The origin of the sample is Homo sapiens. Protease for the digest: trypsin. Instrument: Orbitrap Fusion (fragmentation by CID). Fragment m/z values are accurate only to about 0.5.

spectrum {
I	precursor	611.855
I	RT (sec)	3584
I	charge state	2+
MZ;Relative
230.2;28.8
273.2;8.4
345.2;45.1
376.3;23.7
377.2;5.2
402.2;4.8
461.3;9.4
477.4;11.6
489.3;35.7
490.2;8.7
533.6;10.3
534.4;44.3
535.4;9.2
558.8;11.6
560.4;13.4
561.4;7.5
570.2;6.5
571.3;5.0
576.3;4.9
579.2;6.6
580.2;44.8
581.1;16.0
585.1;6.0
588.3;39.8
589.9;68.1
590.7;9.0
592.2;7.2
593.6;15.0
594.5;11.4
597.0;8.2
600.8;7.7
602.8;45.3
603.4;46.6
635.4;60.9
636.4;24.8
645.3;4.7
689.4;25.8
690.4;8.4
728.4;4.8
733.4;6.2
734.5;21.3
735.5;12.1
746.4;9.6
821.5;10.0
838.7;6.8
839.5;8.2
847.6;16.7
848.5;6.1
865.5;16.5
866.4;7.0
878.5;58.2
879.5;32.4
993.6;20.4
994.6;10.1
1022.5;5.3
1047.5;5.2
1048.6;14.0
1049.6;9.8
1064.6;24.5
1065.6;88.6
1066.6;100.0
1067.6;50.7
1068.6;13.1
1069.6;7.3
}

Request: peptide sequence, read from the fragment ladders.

The precursor ion (m/z 611.855, charge 2+) has a neutral mass of 1221.695 Da.

y series read C-terminus first; origin at water plus a proton (19.018):
y1 376.3: +357.3 = K(+229.16)
y2 477.4: +101.1 = T
y3 534.4: +57.0 = G
y4 635.4: +101.0 = T
y5 734.5: +99.1 = V
y6 821.5: +87.0 = S
y7 878.5: +57.0 = G
From: last y ion; to: whole peptide (MH+); difference: 344.2 = D with the terminal +229.16

Reading the b ions from the N-terminus, with a proton (1.007) as the start:
b1 345.2: +344.2 = D with the terminal +229.16
b2 402.2: +57.0 = G
b3 489.3: +87.1 = S
b4 588.3: +99.0 = V
b5 689.4: +101.1 = T
b6 746.4: +57.0 = G
b7 847.6: +101.2 = T
MH+ - H2O - last b ion: 357.1 = K(+229.16)

Spectrum assigned to (tmt)-DGSVTGTK(tmt) (calc. 1221.697 Da).

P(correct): 0.99
Fragment matches: b1+ at 345.2, y1+ at 376.3, y1+ 13C at 377.2, b2+ at 402.2, a3+ at 461.3, y2+ at 477.4, b3+ at 489.3, b3+ 13C at 490.2, y3+ at 534.4, y3+ 13C at 535.4, a4+ at 560.4, b4+ at 588.3, precursor-H2O++ at 602.8, y4+ at 635.4, y4+ 13C at 636.4, b5+ at 689.4, b5+ 13C at 690.4, b6-H2O+ at 728.4, y5+ at 734.5, y5+ 13C at 735.5, b6+ at 746.4, y6+ at 821.5, b7+ at 847.6, b7+ 13C at 848.5, y7+ at 878.5, y7+ 13C at 879.5